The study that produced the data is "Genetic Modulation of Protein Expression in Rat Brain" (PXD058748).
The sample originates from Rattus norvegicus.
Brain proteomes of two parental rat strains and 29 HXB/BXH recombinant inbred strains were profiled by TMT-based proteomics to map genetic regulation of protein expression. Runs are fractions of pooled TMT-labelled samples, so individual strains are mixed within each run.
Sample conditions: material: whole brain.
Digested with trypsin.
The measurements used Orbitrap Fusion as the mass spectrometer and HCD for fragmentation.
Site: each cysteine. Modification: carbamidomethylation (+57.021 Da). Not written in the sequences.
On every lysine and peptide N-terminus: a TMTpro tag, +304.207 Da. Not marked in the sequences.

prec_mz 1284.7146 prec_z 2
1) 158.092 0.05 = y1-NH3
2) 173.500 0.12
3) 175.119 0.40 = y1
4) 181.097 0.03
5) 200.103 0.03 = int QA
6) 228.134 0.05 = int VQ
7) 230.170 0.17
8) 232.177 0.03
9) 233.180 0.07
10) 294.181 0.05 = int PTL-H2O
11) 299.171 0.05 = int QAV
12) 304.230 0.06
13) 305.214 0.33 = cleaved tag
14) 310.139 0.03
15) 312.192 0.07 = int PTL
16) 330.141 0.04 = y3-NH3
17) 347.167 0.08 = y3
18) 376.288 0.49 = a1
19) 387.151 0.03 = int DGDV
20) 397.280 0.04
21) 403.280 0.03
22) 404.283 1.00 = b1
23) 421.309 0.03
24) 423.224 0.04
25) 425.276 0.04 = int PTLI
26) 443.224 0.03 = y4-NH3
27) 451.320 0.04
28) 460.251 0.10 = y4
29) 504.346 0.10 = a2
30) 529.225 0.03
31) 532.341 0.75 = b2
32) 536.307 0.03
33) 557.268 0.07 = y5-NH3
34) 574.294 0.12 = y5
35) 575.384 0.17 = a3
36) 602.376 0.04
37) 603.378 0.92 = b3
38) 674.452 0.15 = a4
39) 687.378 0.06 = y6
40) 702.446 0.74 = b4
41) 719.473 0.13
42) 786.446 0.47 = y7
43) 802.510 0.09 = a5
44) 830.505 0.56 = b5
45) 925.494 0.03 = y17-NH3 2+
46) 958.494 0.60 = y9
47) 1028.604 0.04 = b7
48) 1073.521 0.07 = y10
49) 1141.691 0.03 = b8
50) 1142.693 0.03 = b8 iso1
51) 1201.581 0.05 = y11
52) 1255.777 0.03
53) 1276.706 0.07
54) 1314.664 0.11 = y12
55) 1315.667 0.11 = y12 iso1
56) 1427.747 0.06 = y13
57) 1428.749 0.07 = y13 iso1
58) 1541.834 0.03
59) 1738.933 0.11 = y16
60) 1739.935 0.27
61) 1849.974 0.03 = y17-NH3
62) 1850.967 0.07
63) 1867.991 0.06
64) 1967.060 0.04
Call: VQAVQPTLILQDGDVINLGDR
Est. probability: 0.99
Elemental formula: C106[13C]7H191N29[15N]2O36
Calculated monoisotopic mass: 2567.4244 Da
Precursor mass error: -3.8 ppm
Intensity explained: 85%
Cleavages seen: 17 of 20
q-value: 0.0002
Stretches of unproven order: P6-T7, G13-D14, G19-D20